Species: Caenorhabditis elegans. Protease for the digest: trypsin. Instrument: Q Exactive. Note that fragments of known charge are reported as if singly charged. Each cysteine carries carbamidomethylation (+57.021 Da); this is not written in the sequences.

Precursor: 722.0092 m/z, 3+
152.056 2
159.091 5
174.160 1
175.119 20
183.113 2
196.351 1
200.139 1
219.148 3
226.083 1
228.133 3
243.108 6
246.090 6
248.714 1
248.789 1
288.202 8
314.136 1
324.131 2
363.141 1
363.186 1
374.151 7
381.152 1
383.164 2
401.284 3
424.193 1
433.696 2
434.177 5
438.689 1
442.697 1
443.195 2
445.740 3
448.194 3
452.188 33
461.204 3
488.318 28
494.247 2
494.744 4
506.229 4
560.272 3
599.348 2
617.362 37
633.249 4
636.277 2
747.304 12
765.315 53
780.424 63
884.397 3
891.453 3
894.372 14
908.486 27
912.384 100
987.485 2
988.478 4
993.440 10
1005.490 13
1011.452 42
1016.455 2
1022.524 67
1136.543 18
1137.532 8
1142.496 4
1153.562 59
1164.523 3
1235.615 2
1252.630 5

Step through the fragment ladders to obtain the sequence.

The precursor ion (m/z 722.0092, charge 3+) has a neutral mass of 2163.006 Da.

y series, C-terminal end first, starting from the mass of water plus a proton (19.018):
y1 175.119: +156.101 = R
y2 288.202: +113.083 = L/I
y3 401.284: +113.082 = L/I
y4 488.318: +87.034 = S
y5 617.362: +129.044 = E
y6 780.424: +163.062 = Y
y7 908.486: +128.062 = Q
y8 1022.524: +114.038 = N
y9 1153.562: +131.038 = M
y10 1252.630: +99.068 = V
Last y ion to MH+: 911.38 = a gap, left open

From a start of one proton (1.007), the b ions read from the N-terminal end:
b 324.131: +323.124 = a gap (could be H + W, in either order)
b 381.152: +57.021 = G
b 452.188: +71.036 = A
b 636.277: +184.089 = a gap (could be P + S, in either order)
b 765.315: +129.038 = E
b 912.384: +147.069 = F
b 1011.452: +99.068 = V
b 1142.496: +131.044 = M

These steps get as far as {323.124}GA{184.089}EFVMNQYESLLR, leaving the gaps open. Mass does not tell L from I, so L stands for either.

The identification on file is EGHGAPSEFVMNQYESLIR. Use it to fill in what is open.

The gap of 323.124 is EGH, calculated 323.123.
The gap of 184.089 is PS, calculated 184.085.
Whole peptide: calculated 2163.006 Da, measured 2163.006.

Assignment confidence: very high, 99%
What each peak is: 175.12 -> y1, 288.20 -> y2, 401.28 -> y3, 488.32 -> y4, 617.36 -> y5, 780.42 -> y6, 908.49 -> y7, 1022.52 -> y8, 1153.56 -> y9, 1252.63 -> y10, 324.13 -> b3, 381.15 -> b4, 452.19 -> b5, 636.28 -> b7, 765.32 -> b8, 383.16 -> b8 2+, 912.38 -> b9, 1011.45 -> b10, 506.23 -> b10 2+, 1142.50 -> b11, 599.35 -> y5-H2O, 891.45 -> y7-NH3, 445.74 -> y7-H2O 2+, 1005.49 -> y8-NH3, 1136.54 -> y9-NH3, 1235.62 -> y10-NH3, 363.14 -> b4-H2O, 434.18 -> b5-H2O, 747.30 -> b8-H2O, 894.37 -> b9-H2O, 993.44 -> b10-H2O, 424.19 -> a5, 243.11 -> internal NQ, 246.09 -> internal MN, 314.14 -> internal PSE, 374.15 -> internal MNQ, 461.20 -> internal PSEF, 560.27 -> internal PSEFV